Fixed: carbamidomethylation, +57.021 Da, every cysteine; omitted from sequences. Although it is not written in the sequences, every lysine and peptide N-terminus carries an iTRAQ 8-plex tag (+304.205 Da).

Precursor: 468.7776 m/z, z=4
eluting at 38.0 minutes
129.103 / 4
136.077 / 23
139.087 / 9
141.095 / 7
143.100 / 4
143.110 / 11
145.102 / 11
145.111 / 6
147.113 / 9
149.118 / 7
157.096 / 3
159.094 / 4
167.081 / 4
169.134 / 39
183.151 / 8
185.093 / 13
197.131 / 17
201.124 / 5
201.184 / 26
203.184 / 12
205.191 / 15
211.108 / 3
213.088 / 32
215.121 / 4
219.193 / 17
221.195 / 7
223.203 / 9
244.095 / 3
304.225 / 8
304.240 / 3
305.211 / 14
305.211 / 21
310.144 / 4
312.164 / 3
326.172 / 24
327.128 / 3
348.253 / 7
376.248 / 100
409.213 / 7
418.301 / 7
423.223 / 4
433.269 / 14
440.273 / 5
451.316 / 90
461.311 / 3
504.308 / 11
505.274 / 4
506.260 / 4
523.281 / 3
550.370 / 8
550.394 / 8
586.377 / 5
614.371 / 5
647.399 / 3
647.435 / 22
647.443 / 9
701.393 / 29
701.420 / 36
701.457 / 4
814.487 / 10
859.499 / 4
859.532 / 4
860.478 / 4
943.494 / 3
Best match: QALQDTLALYK (0.98)
Calculated monoisotopic mass: 1871.0978 Da; Intensity explained: 21%; Bonds covered: 5 of 10; Protein's organism: Felis catus
Assigned peaks: Imm-Y at 136.077; whole tag at 305.211; b1 at 433.269; y1 at 451.316; b2 at 504.308; y2 at 614.371; b5 at 860.478

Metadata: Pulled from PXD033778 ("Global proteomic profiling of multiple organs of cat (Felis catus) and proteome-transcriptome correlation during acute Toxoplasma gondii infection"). The sample was taken from Felis catus. Conditions of this sample: time: 7 days post-infection. The digesting enzyme was trypsin. The measurements were made on TripleTOF 5600.